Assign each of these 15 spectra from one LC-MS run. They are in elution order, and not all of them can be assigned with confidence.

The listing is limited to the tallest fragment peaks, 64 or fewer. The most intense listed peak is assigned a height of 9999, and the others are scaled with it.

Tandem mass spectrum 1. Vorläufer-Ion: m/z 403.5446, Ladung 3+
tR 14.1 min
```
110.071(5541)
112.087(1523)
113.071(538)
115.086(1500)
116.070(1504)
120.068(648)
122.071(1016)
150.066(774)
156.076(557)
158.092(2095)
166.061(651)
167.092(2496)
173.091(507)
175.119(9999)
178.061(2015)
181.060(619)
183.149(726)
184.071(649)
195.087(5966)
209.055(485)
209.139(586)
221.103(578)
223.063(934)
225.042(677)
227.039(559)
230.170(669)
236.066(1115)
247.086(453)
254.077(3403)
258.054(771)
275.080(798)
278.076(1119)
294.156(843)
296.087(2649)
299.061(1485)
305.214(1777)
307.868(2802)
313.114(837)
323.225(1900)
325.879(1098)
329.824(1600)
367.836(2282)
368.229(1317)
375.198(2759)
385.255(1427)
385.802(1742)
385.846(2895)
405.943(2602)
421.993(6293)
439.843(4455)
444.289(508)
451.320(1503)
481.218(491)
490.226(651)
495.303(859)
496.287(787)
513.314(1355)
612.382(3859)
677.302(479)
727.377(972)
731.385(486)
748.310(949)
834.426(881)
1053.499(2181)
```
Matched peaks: {"175.119": "y1", "375.198": "y3", "490.226": "y4", "748.310": "y6", "834.426": "b4", "158.092": "y1-NH3", "112.087": "imm. R-NH3", "305.214": "intact tag"}
Peptide matches:
* [+304.2071]-REEDAER 65%
* something else 35%
Neutral mass: 1207.612 Da

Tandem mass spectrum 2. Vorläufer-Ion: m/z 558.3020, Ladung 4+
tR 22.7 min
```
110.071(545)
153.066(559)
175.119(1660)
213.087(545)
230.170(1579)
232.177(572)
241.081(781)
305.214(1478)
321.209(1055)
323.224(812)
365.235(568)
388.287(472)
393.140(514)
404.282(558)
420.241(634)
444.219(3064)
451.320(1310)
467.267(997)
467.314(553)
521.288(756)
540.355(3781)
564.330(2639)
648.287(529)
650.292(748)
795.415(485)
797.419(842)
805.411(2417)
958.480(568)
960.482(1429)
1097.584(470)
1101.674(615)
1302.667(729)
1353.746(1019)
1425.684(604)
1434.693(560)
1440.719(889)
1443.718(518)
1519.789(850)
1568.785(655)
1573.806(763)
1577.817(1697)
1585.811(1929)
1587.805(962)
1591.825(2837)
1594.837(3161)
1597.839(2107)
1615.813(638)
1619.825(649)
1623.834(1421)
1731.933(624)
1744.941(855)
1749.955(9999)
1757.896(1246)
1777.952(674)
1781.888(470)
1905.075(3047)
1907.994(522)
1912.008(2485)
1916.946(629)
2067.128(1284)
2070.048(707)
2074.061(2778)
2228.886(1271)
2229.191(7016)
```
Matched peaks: none made
Peptide matches: no peptide assigned
Neutral mass: 2229.179 Da

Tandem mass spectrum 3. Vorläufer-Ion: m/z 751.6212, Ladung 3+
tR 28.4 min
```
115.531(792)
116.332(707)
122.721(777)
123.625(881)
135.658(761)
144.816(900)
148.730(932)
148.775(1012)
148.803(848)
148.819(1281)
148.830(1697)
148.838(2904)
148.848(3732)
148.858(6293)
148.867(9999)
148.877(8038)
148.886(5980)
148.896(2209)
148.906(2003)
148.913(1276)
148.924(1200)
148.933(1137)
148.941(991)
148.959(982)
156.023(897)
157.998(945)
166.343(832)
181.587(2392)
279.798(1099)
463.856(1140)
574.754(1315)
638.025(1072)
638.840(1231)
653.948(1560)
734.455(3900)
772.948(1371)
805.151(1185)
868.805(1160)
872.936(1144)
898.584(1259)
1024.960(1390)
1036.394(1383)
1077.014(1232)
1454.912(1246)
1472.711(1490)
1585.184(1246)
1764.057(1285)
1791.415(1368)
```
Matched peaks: none made
Peptide matches: no confident match
Neutral mass: 2251.842 Da

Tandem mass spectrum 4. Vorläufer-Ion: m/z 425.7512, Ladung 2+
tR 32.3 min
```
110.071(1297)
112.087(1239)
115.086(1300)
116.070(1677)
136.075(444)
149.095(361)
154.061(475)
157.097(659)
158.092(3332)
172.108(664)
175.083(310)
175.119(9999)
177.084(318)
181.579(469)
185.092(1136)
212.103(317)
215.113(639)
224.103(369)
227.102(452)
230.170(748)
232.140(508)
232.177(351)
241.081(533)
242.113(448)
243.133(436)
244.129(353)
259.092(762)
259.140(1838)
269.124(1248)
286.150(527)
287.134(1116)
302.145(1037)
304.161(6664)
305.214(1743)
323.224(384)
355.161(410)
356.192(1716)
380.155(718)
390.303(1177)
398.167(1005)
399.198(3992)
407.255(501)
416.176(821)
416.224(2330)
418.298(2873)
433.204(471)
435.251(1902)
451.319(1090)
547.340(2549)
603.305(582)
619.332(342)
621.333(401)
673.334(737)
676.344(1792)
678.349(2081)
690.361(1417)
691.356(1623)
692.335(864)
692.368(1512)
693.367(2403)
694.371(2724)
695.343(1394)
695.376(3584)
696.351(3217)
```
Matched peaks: none made
Peptide matches: no peptide assigned
Neutral mass: 849.488 Da

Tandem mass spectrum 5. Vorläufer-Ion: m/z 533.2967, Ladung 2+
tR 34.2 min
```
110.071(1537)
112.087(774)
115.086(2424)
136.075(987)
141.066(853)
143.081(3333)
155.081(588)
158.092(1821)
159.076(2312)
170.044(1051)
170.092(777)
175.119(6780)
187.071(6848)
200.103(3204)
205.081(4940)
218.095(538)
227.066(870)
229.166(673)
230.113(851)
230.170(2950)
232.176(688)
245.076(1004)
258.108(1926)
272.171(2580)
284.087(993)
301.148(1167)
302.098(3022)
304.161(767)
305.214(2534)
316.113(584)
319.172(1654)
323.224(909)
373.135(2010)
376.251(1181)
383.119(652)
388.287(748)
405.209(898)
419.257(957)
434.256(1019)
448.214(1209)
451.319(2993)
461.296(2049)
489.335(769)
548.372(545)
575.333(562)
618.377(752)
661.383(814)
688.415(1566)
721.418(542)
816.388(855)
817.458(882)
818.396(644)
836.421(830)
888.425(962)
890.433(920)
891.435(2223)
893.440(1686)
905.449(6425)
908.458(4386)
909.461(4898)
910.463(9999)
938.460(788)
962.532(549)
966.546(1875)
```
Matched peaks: {"175.119": "y1", "319.172": "y3", "448.214": "y4", "376.251": "b1", "489.335": "b2", "618.377": "b3", "158.092": "y1-NH3", "112.087": "imm. R-NH3", "305.214": "intact tag"}
Peptide matches:
* [+304.2071]-ALEEGSR 40%
* something else 60%
Neutral mass: 1064.579 Da

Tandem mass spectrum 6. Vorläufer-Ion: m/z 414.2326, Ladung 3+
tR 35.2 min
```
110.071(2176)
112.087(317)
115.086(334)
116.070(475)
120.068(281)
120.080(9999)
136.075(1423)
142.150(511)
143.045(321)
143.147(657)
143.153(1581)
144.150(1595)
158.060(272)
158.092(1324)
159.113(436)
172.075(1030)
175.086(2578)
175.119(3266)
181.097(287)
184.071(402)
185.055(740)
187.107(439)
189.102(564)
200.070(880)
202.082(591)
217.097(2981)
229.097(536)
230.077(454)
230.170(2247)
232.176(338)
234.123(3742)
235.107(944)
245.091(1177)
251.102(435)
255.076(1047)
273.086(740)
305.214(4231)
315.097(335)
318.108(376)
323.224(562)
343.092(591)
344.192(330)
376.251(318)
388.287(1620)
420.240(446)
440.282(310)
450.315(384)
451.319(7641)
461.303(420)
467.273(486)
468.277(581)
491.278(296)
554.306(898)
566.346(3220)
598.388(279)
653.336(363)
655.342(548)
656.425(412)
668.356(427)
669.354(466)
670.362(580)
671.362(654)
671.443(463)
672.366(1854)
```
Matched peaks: none made
Peptide matches: unassigned
Neutral mass: 1239.676 Da

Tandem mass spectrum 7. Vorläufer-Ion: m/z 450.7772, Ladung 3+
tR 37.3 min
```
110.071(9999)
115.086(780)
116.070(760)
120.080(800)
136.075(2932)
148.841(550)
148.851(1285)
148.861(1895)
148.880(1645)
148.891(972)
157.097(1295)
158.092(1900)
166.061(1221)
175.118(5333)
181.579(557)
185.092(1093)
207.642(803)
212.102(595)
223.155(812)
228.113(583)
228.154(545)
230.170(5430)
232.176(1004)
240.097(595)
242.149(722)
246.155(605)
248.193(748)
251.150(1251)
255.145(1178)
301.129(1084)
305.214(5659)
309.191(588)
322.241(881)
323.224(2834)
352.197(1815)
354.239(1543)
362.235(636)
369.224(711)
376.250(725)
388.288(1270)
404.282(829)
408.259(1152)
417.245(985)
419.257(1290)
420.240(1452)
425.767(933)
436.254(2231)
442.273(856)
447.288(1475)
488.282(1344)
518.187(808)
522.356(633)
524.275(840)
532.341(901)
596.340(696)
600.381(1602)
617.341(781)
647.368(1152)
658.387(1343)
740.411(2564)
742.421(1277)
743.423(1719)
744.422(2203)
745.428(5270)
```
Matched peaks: none made
Peptide matches: no peptide assigned
Neutral mass: 1349.310 Da

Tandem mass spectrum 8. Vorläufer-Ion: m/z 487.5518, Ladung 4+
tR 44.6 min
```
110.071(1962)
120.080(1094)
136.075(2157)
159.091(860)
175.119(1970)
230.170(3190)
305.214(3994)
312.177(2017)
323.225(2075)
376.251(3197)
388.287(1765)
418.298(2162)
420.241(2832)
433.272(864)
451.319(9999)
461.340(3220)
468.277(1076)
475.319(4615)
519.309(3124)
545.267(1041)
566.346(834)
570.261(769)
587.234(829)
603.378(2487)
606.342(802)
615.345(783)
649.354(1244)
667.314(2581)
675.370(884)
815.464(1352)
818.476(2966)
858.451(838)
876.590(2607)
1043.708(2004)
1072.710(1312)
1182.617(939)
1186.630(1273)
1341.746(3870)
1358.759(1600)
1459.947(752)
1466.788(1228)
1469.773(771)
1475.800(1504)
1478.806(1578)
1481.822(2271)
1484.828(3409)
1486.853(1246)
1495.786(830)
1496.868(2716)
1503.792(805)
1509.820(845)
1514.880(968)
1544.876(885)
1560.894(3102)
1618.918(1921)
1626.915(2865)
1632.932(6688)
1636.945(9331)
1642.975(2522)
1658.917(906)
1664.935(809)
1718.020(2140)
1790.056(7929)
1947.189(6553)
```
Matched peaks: {"451.319": "y1", "566.346": "y2", "858.451": "y4", "1496.868": "b7", "876.590": "b2-NH3", "1072.710": "b4-NH3", "1947.189": "prec", "136.075": "imm. Y", "305.214": "intact tag"}
Peptide matches:
* [+304.2071]-K[+304.2071]RPVYEDK[+304.2071] 40%
* something else 60%
Neutral mass: 1946.178 Da

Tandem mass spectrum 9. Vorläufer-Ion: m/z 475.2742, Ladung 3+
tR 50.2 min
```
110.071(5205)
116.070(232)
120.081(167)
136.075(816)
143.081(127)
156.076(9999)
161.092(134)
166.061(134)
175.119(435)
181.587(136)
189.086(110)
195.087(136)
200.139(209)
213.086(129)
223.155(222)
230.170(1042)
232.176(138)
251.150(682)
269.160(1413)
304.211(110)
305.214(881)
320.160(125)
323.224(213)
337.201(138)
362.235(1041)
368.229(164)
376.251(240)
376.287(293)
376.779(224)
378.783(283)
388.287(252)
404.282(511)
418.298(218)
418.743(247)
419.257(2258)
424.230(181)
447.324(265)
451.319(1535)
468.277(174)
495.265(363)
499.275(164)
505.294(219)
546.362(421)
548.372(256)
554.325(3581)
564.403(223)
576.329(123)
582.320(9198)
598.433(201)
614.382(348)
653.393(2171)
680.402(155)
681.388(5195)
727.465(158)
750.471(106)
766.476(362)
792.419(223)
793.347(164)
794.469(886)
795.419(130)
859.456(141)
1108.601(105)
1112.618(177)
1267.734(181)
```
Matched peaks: none made
Peptide matches: none found
Neutral mass: 1422.801 Da

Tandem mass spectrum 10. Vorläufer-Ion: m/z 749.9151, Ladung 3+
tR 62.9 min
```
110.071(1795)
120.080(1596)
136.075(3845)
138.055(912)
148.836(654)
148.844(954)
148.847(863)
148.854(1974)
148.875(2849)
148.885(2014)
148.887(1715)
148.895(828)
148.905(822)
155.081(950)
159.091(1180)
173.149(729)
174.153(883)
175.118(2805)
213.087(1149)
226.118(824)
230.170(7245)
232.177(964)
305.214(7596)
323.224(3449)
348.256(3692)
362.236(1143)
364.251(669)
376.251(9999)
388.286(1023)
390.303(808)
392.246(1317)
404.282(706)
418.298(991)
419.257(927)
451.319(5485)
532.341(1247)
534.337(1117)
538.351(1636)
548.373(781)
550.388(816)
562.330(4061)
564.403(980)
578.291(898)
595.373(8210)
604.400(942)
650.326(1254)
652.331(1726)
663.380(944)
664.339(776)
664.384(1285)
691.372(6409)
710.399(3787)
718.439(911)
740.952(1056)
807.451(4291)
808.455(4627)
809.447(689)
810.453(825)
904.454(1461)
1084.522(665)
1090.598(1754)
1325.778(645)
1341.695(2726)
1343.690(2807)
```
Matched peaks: none made
Peptide matches: none found
Neutral mass: 2246.723 Da

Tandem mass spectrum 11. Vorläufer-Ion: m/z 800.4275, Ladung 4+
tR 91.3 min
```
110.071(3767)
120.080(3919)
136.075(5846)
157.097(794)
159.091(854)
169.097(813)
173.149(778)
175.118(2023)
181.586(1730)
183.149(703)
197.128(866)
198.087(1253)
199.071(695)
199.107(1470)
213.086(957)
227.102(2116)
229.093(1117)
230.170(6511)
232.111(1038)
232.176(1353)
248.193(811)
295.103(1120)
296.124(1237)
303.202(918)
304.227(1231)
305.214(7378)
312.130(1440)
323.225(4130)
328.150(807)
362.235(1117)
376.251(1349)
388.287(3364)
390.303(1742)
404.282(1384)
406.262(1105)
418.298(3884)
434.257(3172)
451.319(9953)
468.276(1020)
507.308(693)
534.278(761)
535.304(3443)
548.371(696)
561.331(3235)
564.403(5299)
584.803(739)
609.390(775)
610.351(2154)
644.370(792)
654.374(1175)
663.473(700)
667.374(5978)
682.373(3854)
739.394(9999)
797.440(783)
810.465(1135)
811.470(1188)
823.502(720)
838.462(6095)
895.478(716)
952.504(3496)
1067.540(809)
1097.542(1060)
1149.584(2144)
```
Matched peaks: none made
Peptide matches: unknown
Neutral mass: 3197.681 Da
Several fragments fit a peptide of similar m/z: [+304.2071]-GFTGIDSDYEK[+304.2071]PETPEC[+57.0215]VLK[+304.2071] [z=4] - y1 451.319, y2 564.403, b3 610.351, y3 663.473, b4 667.374, y4 823.502, b8 1097.542

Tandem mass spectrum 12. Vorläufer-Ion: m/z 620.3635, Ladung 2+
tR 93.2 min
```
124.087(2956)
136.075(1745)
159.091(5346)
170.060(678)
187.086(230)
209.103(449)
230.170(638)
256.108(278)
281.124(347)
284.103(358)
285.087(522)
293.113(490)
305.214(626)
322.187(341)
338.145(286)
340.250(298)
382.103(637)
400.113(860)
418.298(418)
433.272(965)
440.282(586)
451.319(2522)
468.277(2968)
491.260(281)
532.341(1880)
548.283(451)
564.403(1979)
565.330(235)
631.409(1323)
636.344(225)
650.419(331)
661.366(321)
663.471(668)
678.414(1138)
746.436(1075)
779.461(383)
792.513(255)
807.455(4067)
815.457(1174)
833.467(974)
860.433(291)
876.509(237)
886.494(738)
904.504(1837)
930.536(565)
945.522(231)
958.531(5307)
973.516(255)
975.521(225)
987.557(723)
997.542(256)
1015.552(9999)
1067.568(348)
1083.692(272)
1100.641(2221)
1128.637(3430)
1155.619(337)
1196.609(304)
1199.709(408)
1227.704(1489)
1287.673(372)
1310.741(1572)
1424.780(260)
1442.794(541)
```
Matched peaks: none made
Peptide matches: unknown
Neutral mass: 1238.712 Da
Several fragments fit a peptide of similar m/z: [+304.2071]-QVVDSAYEVIK[+304.2071] [z=3] - y1 451.319, b2 532.341, y2 564.403, b3 631.409, y3 663.471, b4 746.436, y4 792.513, b5 833.467, b6 904.504, b7 1067.568, b8 1196.609

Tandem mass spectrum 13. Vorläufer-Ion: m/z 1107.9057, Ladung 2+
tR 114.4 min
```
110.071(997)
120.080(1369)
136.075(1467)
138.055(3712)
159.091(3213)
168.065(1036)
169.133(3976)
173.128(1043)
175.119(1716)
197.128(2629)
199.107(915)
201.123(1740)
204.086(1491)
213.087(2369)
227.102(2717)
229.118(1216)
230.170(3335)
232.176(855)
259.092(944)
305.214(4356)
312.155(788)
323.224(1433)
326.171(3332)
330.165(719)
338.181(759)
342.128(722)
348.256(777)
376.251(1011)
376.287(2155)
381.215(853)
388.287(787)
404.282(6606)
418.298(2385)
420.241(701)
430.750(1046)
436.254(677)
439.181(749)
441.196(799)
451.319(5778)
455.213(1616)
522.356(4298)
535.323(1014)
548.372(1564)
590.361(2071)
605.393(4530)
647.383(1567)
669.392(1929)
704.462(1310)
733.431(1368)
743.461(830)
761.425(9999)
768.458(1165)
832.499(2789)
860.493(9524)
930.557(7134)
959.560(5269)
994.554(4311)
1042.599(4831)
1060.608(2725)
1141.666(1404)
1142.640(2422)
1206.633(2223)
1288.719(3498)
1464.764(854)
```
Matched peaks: none made
Peptide matches: no peptide assigned
Neutral mass: 2213.797 Da

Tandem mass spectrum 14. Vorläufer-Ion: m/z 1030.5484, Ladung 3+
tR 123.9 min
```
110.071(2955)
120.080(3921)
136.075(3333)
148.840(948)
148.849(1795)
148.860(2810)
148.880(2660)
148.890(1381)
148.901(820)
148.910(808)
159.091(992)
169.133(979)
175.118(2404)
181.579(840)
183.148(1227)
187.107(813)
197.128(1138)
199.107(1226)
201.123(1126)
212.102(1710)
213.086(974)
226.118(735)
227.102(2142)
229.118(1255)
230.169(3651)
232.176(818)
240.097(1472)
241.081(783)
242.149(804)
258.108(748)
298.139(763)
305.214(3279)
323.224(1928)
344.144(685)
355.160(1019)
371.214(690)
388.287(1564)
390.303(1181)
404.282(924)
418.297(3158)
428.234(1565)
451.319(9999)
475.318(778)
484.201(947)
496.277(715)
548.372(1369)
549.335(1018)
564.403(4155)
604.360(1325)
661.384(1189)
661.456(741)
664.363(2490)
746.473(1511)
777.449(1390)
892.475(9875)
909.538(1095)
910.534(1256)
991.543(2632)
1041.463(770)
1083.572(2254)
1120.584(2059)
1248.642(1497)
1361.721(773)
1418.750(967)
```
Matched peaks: none made
Peptide matches: no peptide assigned
Neutral mass: 3088.623 Da

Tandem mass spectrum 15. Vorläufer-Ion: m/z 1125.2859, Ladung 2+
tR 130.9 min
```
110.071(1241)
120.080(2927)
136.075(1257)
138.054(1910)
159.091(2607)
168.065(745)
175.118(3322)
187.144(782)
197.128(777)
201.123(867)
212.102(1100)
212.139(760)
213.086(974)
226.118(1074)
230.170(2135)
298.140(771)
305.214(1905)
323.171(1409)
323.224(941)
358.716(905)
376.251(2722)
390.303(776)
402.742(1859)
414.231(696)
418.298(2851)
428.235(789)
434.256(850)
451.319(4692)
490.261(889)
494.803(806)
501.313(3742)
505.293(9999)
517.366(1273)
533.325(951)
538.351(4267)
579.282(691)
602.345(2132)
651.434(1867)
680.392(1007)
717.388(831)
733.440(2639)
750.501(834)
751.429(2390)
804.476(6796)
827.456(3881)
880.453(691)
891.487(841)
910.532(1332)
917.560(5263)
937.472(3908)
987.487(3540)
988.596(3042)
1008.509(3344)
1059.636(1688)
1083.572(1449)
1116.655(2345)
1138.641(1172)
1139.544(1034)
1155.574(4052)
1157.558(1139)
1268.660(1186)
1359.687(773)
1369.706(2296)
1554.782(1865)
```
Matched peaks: none made
Peptide matches: no peptide assigned
Neutral mass: 2248.557 Da
Several fragments fit a peptide of similar m/z: [+304.2071]-LVSEAIAAGIFNDLGSGSNIDLC[+57.0215]VISK[+304.2071] [z=3] - y1 451.319, b2 517.366, y2 538.351, y3 651.434, b4 733.440, y4 750.501, b5 804.476, y5 910.532, b6 917.560, b7 988.596, b8 1059.636, b9 1116.655, y7 1138.641

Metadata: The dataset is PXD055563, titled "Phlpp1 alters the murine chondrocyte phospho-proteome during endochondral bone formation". The sample comes from Mus musculus. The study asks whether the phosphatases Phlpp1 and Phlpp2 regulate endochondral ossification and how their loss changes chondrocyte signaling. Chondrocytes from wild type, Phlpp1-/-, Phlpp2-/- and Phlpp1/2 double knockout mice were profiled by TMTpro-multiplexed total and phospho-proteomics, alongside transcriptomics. Sample details: material: chondrocytes; extract: total protein (unenriched); fraction: 02. The protein sample was treated with trypsin for digestion. What were the spectra measured on? Orbitrap Fusion Lumos.